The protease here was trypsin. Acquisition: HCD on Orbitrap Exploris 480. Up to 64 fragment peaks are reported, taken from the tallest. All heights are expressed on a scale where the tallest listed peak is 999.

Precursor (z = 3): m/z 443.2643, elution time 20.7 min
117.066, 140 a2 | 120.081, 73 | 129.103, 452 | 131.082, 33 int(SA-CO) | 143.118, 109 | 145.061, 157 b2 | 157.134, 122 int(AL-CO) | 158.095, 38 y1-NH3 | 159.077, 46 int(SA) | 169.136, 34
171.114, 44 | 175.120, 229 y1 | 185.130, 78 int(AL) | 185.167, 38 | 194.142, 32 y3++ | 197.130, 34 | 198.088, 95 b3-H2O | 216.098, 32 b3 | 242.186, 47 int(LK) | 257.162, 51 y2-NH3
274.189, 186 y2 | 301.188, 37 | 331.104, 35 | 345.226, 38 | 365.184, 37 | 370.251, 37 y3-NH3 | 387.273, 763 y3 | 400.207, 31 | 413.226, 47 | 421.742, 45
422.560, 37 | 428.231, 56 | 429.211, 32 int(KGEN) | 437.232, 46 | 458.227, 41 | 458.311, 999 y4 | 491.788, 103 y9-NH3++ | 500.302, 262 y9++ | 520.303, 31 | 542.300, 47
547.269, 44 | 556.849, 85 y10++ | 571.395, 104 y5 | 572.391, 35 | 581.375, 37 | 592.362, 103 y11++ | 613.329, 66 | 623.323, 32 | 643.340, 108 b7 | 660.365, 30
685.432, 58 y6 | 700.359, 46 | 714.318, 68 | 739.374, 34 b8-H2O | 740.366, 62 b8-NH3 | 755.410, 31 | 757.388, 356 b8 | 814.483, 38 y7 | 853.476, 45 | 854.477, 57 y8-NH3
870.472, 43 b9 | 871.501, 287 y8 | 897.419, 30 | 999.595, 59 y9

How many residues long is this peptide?
It has 13 residues.

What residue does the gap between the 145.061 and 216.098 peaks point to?
The residue matching the gap of 71.037 is alanine (A), residue mass 71.037.

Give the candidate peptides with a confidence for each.
GSALKGENLALVR
How sure: almost certain

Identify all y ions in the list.
y1, y2, y3, y4, y5, y6, y7, y8, y9, y10 and y11.

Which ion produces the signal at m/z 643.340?
The identity of the m/z 643.340 peak is b7: the first 7 residues (GSALKGE), charge 1+.

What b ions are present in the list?
b2, b3, b7, b8 and b9.

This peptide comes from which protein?
Initiator Rep protein WH1 domain-containing protein (C3Y92_20640, A0A4P6HQV0, Solidesulfovibrio carbinolicus), residues 305 to 317.